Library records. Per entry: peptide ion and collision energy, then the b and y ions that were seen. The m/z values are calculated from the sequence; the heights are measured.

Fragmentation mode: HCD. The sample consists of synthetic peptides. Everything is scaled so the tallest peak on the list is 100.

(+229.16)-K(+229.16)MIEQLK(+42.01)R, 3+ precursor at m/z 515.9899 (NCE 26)
175.1190 73 y1
294.2177 36 b1^2
359.7379 39 b2^2
416.2800 75 b3^2
480.8013 83 b4^2
544.8306 64 b5^2
586.3671 36 y4
601.3726 52 b6^2
686.4254 100 b7^2
715.4097 28 y5
828.4938 17 y6
959.5342 13 y7

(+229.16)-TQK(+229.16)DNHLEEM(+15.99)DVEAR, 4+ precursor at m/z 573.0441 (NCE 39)
175.1190 21 y1
246.1561 39 y2
331.2179 3 b1
375.1987 12 y3
394.8926 26 b6^3
408.7708 3 b3^2
432.5872 6 b7^3
459.2765 1 b2
466.2843 59 b4^2
474.2671 22 y4
475.6014 12 b8^3
518.6157 6 b9^3
523.3057 100 b5^2
567.6274 4 b10^3
589.2940 16 y5
591.8352 60 b6^2
648.3773 3 b7^2
712.8986 4 b8^2
736.3294 4 y6
777.4199 3 b9^2
865.3720 5 y7
994.4146 5 y8

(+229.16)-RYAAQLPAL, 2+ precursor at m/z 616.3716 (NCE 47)
132.1019 13 y1
203.1390 27 y2
300.1918 42 y3
346.2081 29 b4^2
386.2713 43 b1
410.2374 100 b5^2
466.7794 6 b6^2
515.3058 3 b7^2
549.3347 9 b2
620.3718 22 b3
691.4089 85 b4
819.4675 74 b5
932.5515 5 b6

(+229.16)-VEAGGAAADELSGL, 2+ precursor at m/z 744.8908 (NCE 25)
132.1019 15 y1
189.1234 18 y2
276.1554 53 y3
329.2386 6 b1
389.2395 23 y4
458.2812 9 b2
518.2820 4 y5
529.3184 13 b3
586.3398 9 b4
633.3090 5 y6
643.3613 14 b5
704.3461 3 y7
714.3984 83 b6
775.3832 3 y8
785.4355 91 b7
856.4726 96 b8
971.4995 47 b9
1100.5421 100 b10
1213.6262 41 b11
1300.6582 3 b12
1357.6797 3 b13

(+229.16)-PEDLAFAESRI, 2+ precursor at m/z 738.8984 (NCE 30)
132.1019 2 y1
288.2030 3 y2
375.2350 97 y3
456.2656 19 b2
504.2776 3 y4
571.2925 100 b3
575.3148 5 y5
673.3511 43 b10^2
684.3766 16 b4
722.3832 6 y6
755.4137 33 b5
793.4203 16 y7
902.4821 19 b6
906.5043 59 y8
973.5192 16 b7
1021.5313 10 y9
1102.5618 40 b8
1150.5739 4 y10
1189.5939 3 b9

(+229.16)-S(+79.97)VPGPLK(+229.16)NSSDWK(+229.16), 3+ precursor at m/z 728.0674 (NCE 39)
376.2757 79 y1
397.1686 44 b1
562.3550 100 y2
661.8771 7 y7^2
677.3820 8 y3
718.4191 3 y8^2
764.4140 14 y4
766.9455 20 y9^2
795.4562 12 y10^2
843.9826 62 y11^2
851.4460 15 y5
893.5168 5 y12^2
965.4890 23 y6

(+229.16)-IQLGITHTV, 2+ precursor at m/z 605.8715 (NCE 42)
110.0706 100 Imm-H
118.0863 1 y1
219.1339 5 y2
343.2543 20 b1
356.1928 4 y3
471.3128 30 b2
496.8082 2 b7^2
547.3320 2 b8^2
584.3969 14 b3
641.4184 56 b4
754.5024 24 b5
855.5501 14 b6

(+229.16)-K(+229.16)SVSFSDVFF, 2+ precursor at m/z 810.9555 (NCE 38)
166.0863 2 y1
313.1547 5 y2
504.3181 3 b5^2
547.8342 4 b6^2
587.4281 2 b1
605.3476 100 b7^2
654.8818 9 b8^2
674.4601 1 b2
728.4160 2 b9^2
773.5286 1 b3
860.5605 1 b4
1209.6880 7 b7

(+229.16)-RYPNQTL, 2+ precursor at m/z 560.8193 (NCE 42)
132.1019 51 y1
233.1496 51 y2
380.7188 100 b4^2
386.2713 74 b1
444.7481 86 b5^2
495.2719 26 b6^2
572.3038 21 y5
646.3874 27 b3
760.4304 74 b4
888.4889 25 b5

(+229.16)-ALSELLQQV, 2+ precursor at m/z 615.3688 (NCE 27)
118.0863 2 y1
246.1448 34 y2
374.2034 11 y3
414.2914 3 b2
487.2875 2 y4
501.3234 4 b3
630.3660 28 b4
743.4501 100 b5
856.5341 91 b6
984.5927 57 b7

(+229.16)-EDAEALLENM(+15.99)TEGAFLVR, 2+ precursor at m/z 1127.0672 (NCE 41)
175.1190 48 y1
274.1874 8 y2
359.2128 29 b1
387.2714 6 y3
474.2397 100 b2
534.3398 4 y4
545.2769 27 b3
605.3770 4 y5
662.3984 35 y6
674.3195 68 b4
745.3566 76 b5
791.4410 24 y7
858.4406 55 b6
892.4887 7 y8
971.5247 19 b7
1100.5673 15 b8
1214.6102 5 b9

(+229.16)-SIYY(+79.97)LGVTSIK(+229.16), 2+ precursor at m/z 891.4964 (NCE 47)
317.2022 100 b1
376.2757 51 y1
430.2863 59 b2
489.3598 12 y2
576.3918 12 y3
593.3496 56 b3
677.4395 11 y4
776.5079 3 y5
833.5294 6 y6
836.3793 20 b4
946.6135 2 y7
949.4634 5 b5
1006.4848 7 b6

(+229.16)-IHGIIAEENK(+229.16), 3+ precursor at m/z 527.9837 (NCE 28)
240.6602 4 b2^2
245.6630 4 y2^2
269.1710 29 b3^2
310.1843 4 y3^2
325.7130 95 b4^2
343.2543 4 b1
374.7056 4 y4^2
376.2757 28 y1
382.2550 100 b5^2
410.2241 6 y5^2
417.7736 55 b6^2
466.7661 6 y6^2
480.3132 8 b2
482.2949 46 b7^2
490.3187 61 y2
537.3347 31 b3
546.8162 22 b8^2
603.8376 3 b9^2
619.3613 48 y3
650.4187 54 b4
748.4039 35 y4
763.5027 16 b5
819.4410 35 y5
834.5399 8 b6
932.5250 6 y6
963.5825 3 b7

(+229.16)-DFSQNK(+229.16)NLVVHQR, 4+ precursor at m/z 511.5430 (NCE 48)
175.1190 43 y1
220.6219 18 y3^2
270.1561 3 y4^2
303.1775 26 y2
345.1971 100 b1
440.2365 33 y3
492.2656 54 b2
539.3049 42 y4
579.2976 30 b3
589.8322 15 b6^2
638.3733 19 y5
646.8536 19 b7^2
703.3956 2 b8^2
707.3562 13 b4
751.4573 3 y6
821.3991 6 b5
865.5002 2 y7